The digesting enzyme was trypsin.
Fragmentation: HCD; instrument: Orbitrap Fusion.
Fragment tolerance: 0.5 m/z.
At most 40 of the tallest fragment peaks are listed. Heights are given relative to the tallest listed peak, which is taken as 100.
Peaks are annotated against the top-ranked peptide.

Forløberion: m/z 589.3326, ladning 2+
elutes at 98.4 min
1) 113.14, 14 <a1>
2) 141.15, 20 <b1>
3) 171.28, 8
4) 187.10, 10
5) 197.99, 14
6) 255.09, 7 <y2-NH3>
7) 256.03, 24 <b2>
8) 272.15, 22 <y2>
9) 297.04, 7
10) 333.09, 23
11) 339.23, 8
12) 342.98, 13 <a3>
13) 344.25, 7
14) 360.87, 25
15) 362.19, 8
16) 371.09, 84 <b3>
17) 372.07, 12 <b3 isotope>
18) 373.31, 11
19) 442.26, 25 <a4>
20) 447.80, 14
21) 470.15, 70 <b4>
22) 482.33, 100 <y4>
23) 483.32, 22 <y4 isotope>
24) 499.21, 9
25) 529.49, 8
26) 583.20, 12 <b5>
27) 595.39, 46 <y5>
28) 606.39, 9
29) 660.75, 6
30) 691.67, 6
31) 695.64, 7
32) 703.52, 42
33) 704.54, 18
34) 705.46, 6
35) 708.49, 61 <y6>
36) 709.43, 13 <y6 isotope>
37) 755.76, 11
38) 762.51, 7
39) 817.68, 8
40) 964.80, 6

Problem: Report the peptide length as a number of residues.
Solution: The peptide is 10 residues long.

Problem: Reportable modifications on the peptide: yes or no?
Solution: Yes, list carbamylation on the N-terminus.

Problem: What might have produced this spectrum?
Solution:
1) (carb)-PDDVLLPLPR (90%)